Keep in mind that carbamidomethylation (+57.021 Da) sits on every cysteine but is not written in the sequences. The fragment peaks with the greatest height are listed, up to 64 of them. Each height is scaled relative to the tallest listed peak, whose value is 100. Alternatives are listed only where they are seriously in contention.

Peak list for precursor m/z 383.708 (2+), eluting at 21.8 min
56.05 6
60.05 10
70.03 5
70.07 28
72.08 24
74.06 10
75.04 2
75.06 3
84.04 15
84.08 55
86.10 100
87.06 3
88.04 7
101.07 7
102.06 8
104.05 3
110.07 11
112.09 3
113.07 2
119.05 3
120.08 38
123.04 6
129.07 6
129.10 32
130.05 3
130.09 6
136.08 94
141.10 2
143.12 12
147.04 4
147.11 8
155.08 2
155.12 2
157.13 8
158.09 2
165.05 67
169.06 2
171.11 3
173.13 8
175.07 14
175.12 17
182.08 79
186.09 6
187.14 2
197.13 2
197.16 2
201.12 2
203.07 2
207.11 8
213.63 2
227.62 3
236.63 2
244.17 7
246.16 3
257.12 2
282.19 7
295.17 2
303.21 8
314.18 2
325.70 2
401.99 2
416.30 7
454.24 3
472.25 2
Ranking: unidentified
Measured neutral mass: 765.401 Da

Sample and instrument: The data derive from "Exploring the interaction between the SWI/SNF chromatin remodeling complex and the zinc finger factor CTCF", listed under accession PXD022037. Organism of origin: Homo sapiens. Recorded for this sample: strain: WiT49; material: cell lysate immunoprecipitate; genotype: CTCF overexpression; treatment: anti-CTCF immunoprecipitation; lysate pretreatment: Benzonase. Cleaved with trypsin. Run on Q Exactive HF, fragmented with HCD.